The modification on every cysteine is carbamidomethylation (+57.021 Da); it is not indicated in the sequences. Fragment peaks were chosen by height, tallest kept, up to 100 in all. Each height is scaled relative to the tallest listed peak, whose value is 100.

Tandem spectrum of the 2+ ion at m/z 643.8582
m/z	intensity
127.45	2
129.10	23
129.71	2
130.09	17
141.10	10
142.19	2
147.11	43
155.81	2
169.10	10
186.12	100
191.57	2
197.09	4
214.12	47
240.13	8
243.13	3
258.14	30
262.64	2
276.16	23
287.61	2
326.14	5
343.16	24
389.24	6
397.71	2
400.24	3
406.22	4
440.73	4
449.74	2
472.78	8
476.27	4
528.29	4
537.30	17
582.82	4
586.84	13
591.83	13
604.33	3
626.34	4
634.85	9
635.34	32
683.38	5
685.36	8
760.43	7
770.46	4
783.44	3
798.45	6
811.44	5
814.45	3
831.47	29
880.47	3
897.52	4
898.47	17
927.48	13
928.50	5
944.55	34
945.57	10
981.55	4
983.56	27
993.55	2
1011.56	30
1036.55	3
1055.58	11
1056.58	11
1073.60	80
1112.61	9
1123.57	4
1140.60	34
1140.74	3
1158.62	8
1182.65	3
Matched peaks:
147.11 y1 +K
276.16 y2 +E
389.24 y3 +I
476.27 y4 +S
604.33 y5 +Q
760.43 y6 +R
831.47 y7 +A
944.55 y8 +I
472.78 y8^2+
1073.60 y9 +E
537.30 y9^2+
586.84 y10^2+ +V
214.12 b2 +NV
343.16 b3 +E
683.38 b6 +IAR
811.44 b7 +Q
406.22 b7^2+
898.47 b8 +S
449.74 b8^2+
1011.56 b9 +I
1140.60 b10 +E
129.10 y1-H2O
130.09 y1-NH3
258.14 y2-H2O
814.45 y7-NH3
1055.58 y9-H2O
528.29 y9-H2O^2+
197.09 b2-NH3
326.14 b3-NH3
397.71 b7-NH3^2+
880.47 b8-H2O
440.73 b8-H2O^2+
993.55 b9-H2O
1123.57 b10-NH3
186.12 a2
783.44 a7
983.56 a9
1112.61 a10
634.85 prec-H2O^2+
635.34 prec-NH3^2+
243.13 internal EI
1056.58 y9-H2O iso1
Candidates, best first:
#1 NVEIARQSIEK: firm, 99%
Mods: none | Molecular formula: C54H95N17O19 | Share of listed intensity explained: 84% | Bond coverage: 10 of 10 | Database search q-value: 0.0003 | From protein: Kinesin-like protein KIF20B isoform X1 (LOC113499871, A0A7E5W7P1) | Residues: 1177-1187 | Taxon: Trichoplusia ni | Order not shown by the fragments: none

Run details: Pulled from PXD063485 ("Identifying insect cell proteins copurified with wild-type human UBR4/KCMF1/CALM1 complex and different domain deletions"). This sample is of Trichoplusia ni origin. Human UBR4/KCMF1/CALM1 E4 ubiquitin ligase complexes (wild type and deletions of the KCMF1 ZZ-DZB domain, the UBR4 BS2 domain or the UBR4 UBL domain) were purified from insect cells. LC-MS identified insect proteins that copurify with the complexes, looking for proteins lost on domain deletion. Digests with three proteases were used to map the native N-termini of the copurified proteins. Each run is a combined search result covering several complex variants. Conditions of this sample: strain: High Five cells; material: purified recombinant human UBR4/KCMF1/CALM1 complex with copurified insect proteins; extract: HisTrap affinity and size-exclusion purification. Proteolysis: trypsin. Spectra from Orbitrap Exploris 480, fragmentation method HCD.